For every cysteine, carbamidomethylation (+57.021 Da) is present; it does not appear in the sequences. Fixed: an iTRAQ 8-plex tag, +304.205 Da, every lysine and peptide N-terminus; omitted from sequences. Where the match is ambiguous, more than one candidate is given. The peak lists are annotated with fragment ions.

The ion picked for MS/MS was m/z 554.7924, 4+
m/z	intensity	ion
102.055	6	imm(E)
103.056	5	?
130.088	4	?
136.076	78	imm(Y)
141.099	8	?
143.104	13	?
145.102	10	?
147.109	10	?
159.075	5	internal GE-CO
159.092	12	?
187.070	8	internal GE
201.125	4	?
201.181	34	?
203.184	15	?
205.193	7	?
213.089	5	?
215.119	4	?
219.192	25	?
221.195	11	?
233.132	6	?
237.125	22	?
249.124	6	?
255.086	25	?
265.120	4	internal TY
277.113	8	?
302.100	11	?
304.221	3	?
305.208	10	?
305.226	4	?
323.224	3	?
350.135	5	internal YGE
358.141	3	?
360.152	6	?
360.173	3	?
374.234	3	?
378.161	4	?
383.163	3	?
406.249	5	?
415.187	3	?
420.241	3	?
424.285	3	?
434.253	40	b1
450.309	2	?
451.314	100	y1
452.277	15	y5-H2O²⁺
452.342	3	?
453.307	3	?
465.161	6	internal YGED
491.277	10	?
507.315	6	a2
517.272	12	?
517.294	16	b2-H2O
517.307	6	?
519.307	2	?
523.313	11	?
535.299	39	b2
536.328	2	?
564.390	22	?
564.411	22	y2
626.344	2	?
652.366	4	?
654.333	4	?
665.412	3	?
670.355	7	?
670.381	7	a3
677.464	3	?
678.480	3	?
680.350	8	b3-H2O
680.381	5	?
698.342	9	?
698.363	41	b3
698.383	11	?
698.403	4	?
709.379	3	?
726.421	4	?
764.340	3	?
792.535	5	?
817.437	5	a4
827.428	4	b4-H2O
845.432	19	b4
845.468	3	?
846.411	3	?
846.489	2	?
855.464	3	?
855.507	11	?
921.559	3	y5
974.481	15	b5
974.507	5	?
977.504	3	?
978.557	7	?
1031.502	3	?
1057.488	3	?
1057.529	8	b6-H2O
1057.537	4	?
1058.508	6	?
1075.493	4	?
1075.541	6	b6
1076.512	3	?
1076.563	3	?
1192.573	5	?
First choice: ETYFETYGEDLLK [confident]
Mods: only the fixed ones
Elemental formula: C88[13C]14H154N20[15N]2O32
Calculated mass: 2215.1510 Da
Matched intensity: 48%
Bond coverage: 9 of 12
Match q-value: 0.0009
Precursor neutral mass: 2215.140 Da
Order not shown by the fragments: Y7-G8, E9-L11

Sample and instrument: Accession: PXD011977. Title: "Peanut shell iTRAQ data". Organism of origin: Arachis hypogaea. The proteins had been digested by trypsin. For these measurements the instrument was TripleTOF 5600.